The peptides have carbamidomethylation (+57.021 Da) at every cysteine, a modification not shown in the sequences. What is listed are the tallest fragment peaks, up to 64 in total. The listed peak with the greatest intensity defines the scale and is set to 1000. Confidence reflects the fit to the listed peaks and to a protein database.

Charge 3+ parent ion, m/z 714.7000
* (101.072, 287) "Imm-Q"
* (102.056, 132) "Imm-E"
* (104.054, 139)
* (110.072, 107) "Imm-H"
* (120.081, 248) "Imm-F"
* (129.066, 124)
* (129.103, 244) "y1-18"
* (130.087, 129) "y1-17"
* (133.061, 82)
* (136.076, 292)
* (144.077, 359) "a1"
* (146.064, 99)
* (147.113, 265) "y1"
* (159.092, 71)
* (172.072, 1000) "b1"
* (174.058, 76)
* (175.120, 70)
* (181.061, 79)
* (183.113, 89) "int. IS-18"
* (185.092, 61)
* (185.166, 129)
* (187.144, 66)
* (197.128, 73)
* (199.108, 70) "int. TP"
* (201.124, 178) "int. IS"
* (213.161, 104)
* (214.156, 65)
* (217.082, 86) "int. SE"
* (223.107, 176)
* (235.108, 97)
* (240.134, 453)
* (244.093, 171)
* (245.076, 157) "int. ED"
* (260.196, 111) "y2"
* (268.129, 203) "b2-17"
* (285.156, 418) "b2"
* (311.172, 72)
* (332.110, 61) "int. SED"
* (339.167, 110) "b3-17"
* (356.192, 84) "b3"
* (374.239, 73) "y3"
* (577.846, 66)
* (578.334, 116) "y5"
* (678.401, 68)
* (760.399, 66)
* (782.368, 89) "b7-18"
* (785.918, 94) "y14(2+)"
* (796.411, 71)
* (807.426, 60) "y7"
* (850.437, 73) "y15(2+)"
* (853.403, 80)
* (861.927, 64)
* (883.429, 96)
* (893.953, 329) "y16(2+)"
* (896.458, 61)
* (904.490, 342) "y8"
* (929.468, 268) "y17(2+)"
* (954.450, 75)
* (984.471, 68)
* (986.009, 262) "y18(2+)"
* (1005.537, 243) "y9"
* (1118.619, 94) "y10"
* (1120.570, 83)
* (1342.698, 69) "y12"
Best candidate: [+43.0058]-QLASEDISHITPTQGFNIK - 99%
Modified residues: carbamylation on the N-terminus | Chemical formula: C93H148N26O32 | Calculated mass: 2141.0753 Da | Mass error: +1.3 ppm | Share of listed intensity explained: 66% | Bond coverage: 14 of 18

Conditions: Material from Homo sapiens was analysed. Sample conditions: material: cell line; strain: IGROV1CP. The digestion used trypsin. Fragmentation: HCD.